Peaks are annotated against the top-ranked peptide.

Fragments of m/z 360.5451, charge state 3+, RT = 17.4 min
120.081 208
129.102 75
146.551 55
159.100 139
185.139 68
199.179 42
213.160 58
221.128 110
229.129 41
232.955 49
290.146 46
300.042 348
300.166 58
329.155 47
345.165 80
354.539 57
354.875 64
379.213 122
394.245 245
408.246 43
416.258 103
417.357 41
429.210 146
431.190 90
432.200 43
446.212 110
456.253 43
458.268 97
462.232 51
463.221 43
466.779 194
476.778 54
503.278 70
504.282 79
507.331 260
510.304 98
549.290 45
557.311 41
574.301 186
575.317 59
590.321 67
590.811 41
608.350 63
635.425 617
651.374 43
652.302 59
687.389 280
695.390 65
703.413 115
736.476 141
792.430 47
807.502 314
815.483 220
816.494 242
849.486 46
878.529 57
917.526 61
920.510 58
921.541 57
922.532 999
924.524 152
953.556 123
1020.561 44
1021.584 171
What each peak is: 290.146 y2 +DR | 462.232 y4 +TA | 590.321 y5 +K | 703.413 y6 +I | 416.258 y7^2 +K | 466.779 y8^2 +T | 159.100 z1 +R | 345.165 z3 +AD | 446.212 z4 +T | 574.301 z5 +K | 687.389 z6 +I | 815.483 z7 +K | 408.246 z7^2 | 394.245 c3 +FTK | 507.331 c4 +I | 635.425 c5 +K | 736.476 c6 +T | 807.502 c7 +A | 922.532 c8 +D | 458.268 y8-NH3^2 | 575.317 z5+H | 816.494 z7+H | 221.128 a2 | 354.539 prec-H2O^3 | 354.875 prec-NH3^3 | 120.081 F immonium
Possible identities:
1) FTKIKTADR, near certain
PTMs: none
Chemical formula: C48H82N14O14
Calculated monoisotopic mass: 1078.6135 Da
Intensity explained: 64%
Bond coverage: 8 of 8
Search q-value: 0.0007
Protein: Hsp90 co-chaperone Cdc37 (CDC37, Q16543)
Residues: 238-246
Organism: Homo sapiens
Precursor neutral mass: 1078.613 Da

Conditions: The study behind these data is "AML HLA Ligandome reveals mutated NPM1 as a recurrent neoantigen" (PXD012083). The sample originates from Homo sapiens. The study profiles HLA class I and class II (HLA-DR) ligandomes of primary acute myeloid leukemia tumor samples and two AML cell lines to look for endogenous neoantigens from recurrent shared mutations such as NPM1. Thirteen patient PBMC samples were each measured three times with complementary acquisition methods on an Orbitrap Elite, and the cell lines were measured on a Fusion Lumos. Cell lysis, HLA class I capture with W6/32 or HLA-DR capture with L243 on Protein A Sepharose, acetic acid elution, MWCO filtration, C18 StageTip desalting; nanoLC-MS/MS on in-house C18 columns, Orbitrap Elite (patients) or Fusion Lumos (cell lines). Conditions of this sample: clinical group: acute myeloid leukemia; extract: HLA-bound peptides (immunoprecipitation). Proteolytic digestion was not part of the sample preparation. MS/MS fragmentation: EThcD.